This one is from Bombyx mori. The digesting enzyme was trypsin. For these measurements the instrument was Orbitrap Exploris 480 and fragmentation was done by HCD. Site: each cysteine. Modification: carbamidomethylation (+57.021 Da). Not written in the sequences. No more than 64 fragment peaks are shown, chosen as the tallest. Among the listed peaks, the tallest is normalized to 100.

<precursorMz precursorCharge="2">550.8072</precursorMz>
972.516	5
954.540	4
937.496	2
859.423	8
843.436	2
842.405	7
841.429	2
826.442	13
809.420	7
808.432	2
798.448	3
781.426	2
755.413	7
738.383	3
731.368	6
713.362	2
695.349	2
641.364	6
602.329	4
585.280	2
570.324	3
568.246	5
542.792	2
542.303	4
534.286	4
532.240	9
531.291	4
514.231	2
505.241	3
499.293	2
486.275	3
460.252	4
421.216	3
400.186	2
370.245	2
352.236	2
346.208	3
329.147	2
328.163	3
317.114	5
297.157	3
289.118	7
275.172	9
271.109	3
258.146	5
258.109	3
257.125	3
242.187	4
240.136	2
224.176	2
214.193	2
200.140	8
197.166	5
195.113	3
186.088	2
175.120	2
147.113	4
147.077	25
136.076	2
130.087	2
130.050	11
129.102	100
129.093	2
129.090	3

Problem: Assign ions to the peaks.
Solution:
  130.050 y1-NH3
  147.077 y1
  186.088 int. AN
  200.140 int. AK
  214.193 a2
  224.176 b2-H2O
  242.187 b2
  257.125 int. AAN
  258.109 int. QE
  258.146 y2-NH3
  275.172 y2
  328.163 int. AANA
  329.147 int. QEA
  346.208 y3
  352.236 b3-H2O
  370.245 b3
  400.186 int. QEAA
  421.216 y8-H2O^2
  460.252 y4
  499.293 b4
  531.291 y5
  542.303 precursor-NH3^2
  570.324 b5
  602.329 y6
  641.364 b6
  713.362 y7-H2O
  731.368 y7
  738.383 b7-NH3
  755.413 b7
  798.448 a8
  808.432 b8-H2O
  809.420 b8-NH3
  826.442 b8
  841.429 y8-H2O
  842.405 y8-NH3
  859.423 y8
  954.540 b9
  972.516 y9

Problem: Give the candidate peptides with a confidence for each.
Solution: KIQEAANAKQ
Confidence in the match: 99%

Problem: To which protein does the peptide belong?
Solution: Apolipophorin-III (692632, A0A8R2R2W4), residues 264 to 273 (other genes whose proteins hold it: 1).

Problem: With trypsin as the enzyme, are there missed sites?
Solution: 2 altogether: after K1 and K9.

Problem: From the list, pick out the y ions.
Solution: y1, y2, y3, y4, y5, y6, y7, y8 and y9.